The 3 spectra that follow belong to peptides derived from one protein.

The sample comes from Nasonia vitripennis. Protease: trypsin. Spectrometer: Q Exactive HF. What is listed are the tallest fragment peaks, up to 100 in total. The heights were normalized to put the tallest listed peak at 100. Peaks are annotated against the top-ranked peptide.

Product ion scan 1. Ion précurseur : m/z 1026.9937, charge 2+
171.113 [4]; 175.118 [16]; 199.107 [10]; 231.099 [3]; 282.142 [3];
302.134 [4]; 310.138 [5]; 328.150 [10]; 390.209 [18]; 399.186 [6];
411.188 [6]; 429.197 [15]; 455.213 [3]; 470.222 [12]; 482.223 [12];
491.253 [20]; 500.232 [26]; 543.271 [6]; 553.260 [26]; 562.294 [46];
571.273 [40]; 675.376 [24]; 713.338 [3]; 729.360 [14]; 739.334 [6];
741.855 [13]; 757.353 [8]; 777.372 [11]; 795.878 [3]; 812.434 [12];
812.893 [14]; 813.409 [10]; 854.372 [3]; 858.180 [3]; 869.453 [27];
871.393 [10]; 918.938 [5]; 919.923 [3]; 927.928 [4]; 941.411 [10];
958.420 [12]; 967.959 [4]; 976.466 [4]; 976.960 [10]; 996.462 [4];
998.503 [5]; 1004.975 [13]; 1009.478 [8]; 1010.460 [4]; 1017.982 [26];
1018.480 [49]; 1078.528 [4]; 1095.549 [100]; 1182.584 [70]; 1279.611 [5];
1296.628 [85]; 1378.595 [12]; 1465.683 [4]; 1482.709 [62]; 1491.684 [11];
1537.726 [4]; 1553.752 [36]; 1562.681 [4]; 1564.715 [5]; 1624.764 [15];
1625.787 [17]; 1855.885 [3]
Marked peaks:
m/z 175.118: y1 +R
m/z 390.209: y3 +SQ
m/z 491.253: y4 +T
m/z 562.294: y5 +A
m/z 675.376: y6 +I
m/z 812.434: y7 +H
m/z 869.453: y8 +G
m/z 998.503: y9 +E
m/z 1095.549: y10 +P
m/z 1182.584: y11 +S
m/z 1296.628: y12 +N
m/z 1482.709: y13 +W
m/z 741.855: y13^2+
m/z 1553.752: y14 +A
m/z 777.372: y14^2+
m/z 1624.764: y15 +A
m/z 812.893: y15^2+
m/z 927.928: y17^2+ +TE
m/z 976.466: y18^2+ +P
m/z 199.107: b2 +TP
m/z 429.197: b4 +TE
m/z 500.232: b5 +A
m/z 571.273: b6 +A
m/z 757.353: b7 +W
m/z 871.393: b8 +N
m/z 958.420: b9 +S
m/z 1378.595: b13
m/z 1491.684: b14 +I
m/z 1078.528: y10-NH3
m/z 1279.611: y12-NH3
m/z 1465.683: y13-NH3
m/z 918.938: y17-H2O^2+
m/z 967.959: y18-NH3^2+
m/z 282.142: b3-H2O
m/z 411.188: b4-H2O
m/z 482.223: b5-H2O
m/z 553.260: b6-H2O
m/z 739.334: b7-H2O
m/z 854.372: b8-NH3
m/z 941.411: b9-NH3
m/z 171.113: a2
m/z 729.360: a7
m/z 1017.982: prec-H2O^2+
m/z 1018.480: prec-NH3^2+
m/z 231.099: TE internal
m/z 302.134: TEA internal
m/z 310.138: PTE-H2O internal
m/z 328.150: PTE internal
m/z 399.186: PTEA internal
m/z 470.222: PTEAA internal
Peptide matches:
* TPTEAAWNSPEGHIATSQR 0.98

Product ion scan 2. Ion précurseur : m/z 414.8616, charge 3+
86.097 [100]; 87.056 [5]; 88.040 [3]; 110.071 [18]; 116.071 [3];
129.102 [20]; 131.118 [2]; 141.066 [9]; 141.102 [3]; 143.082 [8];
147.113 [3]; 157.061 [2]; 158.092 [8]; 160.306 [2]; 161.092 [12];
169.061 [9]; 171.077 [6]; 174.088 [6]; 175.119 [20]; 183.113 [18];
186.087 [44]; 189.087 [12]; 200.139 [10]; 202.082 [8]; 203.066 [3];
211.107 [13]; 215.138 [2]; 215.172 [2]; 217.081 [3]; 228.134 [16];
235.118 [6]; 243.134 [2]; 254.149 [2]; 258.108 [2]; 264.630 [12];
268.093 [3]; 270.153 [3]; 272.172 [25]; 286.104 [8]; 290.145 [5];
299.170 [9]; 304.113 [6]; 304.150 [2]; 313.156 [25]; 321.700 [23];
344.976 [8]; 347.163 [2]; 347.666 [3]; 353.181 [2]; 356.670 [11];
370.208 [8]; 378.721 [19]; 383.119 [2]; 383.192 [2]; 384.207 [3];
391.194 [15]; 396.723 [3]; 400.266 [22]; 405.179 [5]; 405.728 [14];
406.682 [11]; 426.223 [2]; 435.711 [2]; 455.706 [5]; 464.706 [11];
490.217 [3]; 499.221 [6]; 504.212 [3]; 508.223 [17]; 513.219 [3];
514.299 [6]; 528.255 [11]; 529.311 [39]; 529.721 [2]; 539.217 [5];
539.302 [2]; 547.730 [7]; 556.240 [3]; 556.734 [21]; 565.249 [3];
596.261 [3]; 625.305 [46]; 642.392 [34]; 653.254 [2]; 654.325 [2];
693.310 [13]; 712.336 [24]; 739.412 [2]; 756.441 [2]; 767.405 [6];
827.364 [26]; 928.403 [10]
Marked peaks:
m/z 175.119: y1 +R
m/z 290.145: y2 +D
m/z 391.194: y3 +T
m/z 528.255: y4 +H
m/z 264.630: y4^2+
m/z 625.305: y5 +P
m/z 313.156: y5^2+
m/z 712.336: y6 +S
m/z 356.670: y6^2+
m/z 827.364: y7 +D
m/z 928.403: y8 +T
m/z 464.706: y8^2+
m/z 508.223: y9^2+ +S
m/z 565.249: y10^2+ +N
m/z 228.134: b2 +LN
m/z 158.092: y1-NH3
m/z 304.150: y5-H2O^2+
m/z 347.666: y6-H2O^2+
m/z 405.179: y7-H2O^2+
m/z 455.706: y8-H2O^2+
m/z 499.221: y9-H2O^2+
m/z 556.240: y10-H2O^2+
m/z 556.734: y10-NH3^2+
m/z 211.107: b2-NH3
m/z 200.139: a2
m/z 161.092: ST-CO internal
m/z 171.077: ST-H2O internal
m/z 174.088: NS-CO internal
m/z 189.087: ST internal
m/z 202.082: NS internal
m/z 203.066: DS internal
m/z 217.081: TD internal
m/z 235.118: PH internal
m/z 286.104: STD-H2O internal
m/z 304.113: STD internal
m/z 86.097: imm. L/I
m/z 87.056: imm. N
m/z 88.040: imm. D
m/z 110.071: imm. H
Peptide matches:
* LNSTDSPHTDR 0.99
Another precursor seems to contribute: ANLEKPR (2+), giving b2 186.087, y2 272.172, b3 299.170, y3 400.266, y4 529.311, y5 642.392

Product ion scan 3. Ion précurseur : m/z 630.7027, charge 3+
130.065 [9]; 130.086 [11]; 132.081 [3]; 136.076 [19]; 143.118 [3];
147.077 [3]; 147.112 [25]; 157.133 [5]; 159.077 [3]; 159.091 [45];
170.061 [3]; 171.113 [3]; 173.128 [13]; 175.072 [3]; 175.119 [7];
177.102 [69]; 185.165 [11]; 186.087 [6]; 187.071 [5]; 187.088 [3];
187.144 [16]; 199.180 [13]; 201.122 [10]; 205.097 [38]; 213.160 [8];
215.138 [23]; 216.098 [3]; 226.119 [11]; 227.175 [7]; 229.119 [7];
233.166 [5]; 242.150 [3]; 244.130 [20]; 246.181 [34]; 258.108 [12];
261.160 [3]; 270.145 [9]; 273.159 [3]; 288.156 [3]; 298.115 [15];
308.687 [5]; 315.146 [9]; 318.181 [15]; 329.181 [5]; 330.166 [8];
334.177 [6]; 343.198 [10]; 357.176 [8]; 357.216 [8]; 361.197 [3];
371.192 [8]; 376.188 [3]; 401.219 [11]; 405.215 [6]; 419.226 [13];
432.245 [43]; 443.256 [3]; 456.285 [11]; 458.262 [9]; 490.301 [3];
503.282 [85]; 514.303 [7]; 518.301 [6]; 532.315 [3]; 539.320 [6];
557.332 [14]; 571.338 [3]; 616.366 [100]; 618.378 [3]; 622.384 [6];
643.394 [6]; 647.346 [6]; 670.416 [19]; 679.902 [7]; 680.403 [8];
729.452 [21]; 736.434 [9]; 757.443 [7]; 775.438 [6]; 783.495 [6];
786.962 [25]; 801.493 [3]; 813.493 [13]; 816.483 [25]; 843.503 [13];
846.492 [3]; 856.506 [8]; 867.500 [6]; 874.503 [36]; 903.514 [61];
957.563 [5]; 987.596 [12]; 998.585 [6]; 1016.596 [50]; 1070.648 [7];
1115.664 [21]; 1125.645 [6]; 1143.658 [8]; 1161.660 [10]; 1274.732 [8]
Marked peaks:
m/z 147.112: y1 +K
m/z 246.181: y2 +V
m/z 432.245: y4 +GE
m/z 503.282: y5 +A
m/z 616.366: y6 +I
m/z 308.687: y6^2+
m/z 729.452: y7 +L
m/z 816.483: y8 +S
m/z 903.514: y9 +S
m/z 1016.596: y10 +L
m/z 1115.664: y11 +V
m/z 622.384: y12^2+ +K
m/z 679.902: y13^2+ +D
m/z 736.434: y14^2+ +L
m/z 786.962: y15^2+ +T
m/z 843.503: y16^2+ +I
m/z 205.097: b2 +GF
m/z 318.181: b3 +I
m/z 419.226: b4 +T
m/z 532.315: b5 +L
m/z 647.346: b6 +D
m/z 775.438: b7 +K
m/z 874.503: b8 +V
m/z 987.596: b9 +L
m/z 1161.660: b11 +SS
m/z 1274.732: b12 +L
m/z 130.086: y1-NH3
m/z 357.216: y3-H2O
m/z 443.256: y9-H2O^2+
m/z 998.585: y10-H2O
m/z 187.088: b2-H2O
m/z 401.219: b4-H2O
m/z 514.303: b5-H2O
m/z 177.102: a2
m/z 147.077: SS-CO internal
m/z 159.077: GE-CO internal
m/z 173.128: LS-CO internal
m/z 175.072: SS internal
m/z 185.165: VL-CO internal
m/z 187.071: GE internal
m/z 187.144: IT-CO internal
m/z 199.180: LI-CO internal
m/z 201.122: LS internal
m/z 213.160: VL internal
m/z 215.138: IT internal
m/z 227.175: LI internal
m/z 229.119: LD internal
m/z 233.166: FI-CO internal
m/z 242.150: IAG internal
m/z 244.130: DK internal
m/z 258.108: AGE internal
m/z 261.160: FI internal
m/z 270.145: LSS-H2O internal
m/z 288.156: LSS internal
m/z 330.166: TLD internal
m/z 343.198: DKV internal
m/z 357.176: AGEV internal
m/z 371.192: IAGE internal
m/z 456.285: LDKV internal
m/z 458.262: TLDK internal
m/z 680.403: y13^2+ iso1
Peptide matches:
* GFITLDKVLSSLIAGEVK 0.99

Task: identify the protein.
Cystathionine beta-synthase (100115316, A0A7M7GAW2).

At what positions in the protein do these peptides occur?
LNSTDSPHTDR (18-28), TPTEAAWNSPEGHIATSQR (152-170), GFITLDKVLSSLIAGEVK (418-435).

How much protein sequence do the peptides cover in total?
10% of the sequence (48 out of 499 residues).